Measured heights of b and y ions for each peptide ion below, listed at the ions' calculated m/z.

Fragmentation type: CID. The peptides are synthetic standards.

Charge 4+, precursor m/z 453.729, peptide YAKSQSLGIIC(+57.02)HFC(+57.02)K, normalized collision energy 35
147.113 = 3% = y1
227.610 = 4% = y3++
235.108 = 6% = b2
251.105 = 1% = y5+++
289.650 = 2% = b5++
296.139 = 2% = y4++
307.143 = 4% = y2
333.166 = 6% = b6++
345.502 = 2% = y8+++
363.203 = 3% = b3
376.154 = 20% = y5++
383.197 = 6% = y9+++
389.708 = 7% = b7++
412.207 = 4% = y10+++
418.219 = 4% = b8++
432.696 = 17% = y6++
474.761 = 3% = b9++
489.238 = 10% = y7++
502.590 = 1% = b13+++
517.749 = 100% = y8++
526.602 = 44% = y13+++
531.303 = 2% = b10++
550.281 = 78% = y14+++
555.934 = 2% = b14+++
574.291 = 26% = y9++
578.293 = 7% = b5
591.271 = 4% = y4
617.807 = 17% = y10++
665.325 = 12% = b6
681.836 = 1% = y11++
725.352 = 7% = y12++
751.301 = 4% = y5
778.409 = 1% = b7
835.431 = 1% = b8
864.385 = 2% = y6

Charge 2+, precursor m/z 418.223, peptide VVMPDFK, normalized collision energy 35
199.144 = 31% = b2
294.181 = 12% = y2
319.154 = 5% = y5++
330.185 = 9% = b3
506.261 = 19% = y4
542.264 = 8% = b5
637.301 = 100% = y5
736.370 = 4% = y6

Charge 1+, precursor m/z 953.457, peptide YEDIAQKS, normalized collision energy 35
293.113 = 2% = b2
362.203 = 2% = y3
408.140 = 11% = b3
433.241 = 6% = y4
521.224 = 5% = b4
546.325 = 10% = y5
592.261 = 8% = b5
661.352 = 10% = y6
720.320 = 53% = b6
790.394 = 1% = y7
848.415 = 100% = b7